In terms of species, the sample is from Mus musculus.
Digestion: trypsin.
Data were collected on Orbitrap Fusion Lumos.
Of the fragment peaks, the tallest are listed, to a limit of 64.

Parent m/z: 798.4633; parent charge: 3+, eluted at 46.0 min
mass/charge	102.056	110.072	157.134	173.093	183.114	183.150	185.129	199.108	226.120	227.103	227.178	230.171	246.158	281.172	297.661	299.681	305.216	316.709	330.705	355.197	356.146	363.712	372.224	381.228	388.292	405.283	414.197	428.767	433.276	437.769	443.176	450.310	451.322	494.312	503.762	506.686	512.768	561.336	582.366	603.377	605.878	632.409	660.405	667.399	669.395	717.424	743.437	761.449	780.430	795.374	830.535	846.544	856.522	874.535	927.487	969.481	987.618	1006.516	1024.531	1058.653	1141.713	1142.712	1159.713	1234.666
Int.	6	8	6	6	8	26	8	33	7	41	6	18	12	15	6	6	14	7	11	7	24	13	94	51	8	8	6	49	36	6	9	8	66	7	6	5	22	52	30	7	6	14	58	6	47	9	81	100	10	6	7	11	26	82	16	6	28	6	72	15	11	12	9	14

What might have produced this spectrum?
(+304.21)-QQVTILATPLPEESMK(+304.21) - near certain, 99%

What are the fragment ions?
Imm-E 102.056 | int. LA-CO 157.134 | int. AT 173.093 | int. LA 185.129 | int. TP 199.108 | int. PE 227.103 | int. IL 227.178 | tag ion 305.216 | int. PEE 356.146 | a1 405.283 | b1 433.276 | int. PEES 443.176 | y1 451.322 | y6-H2O++ 503.762 | y6++ 512.768 | b2 561.336 | y2 582.366 | a3 632.409 | b3 660.405 | y3 669.395 | b4-H2O 743.437 | b4 761.449 | y4-H2O 780.430 | a5 846.544 | b5-H2O 856.522 | b5 874.535 | y5 927.487 | b6 987.618 | y6-H2O 1006.516 | y6 1024.531 | b7 1058.653 | b8-H2O 1141.713 | b8-H2O M+1 1142.712 | b8 1159.713 | y8 1234.666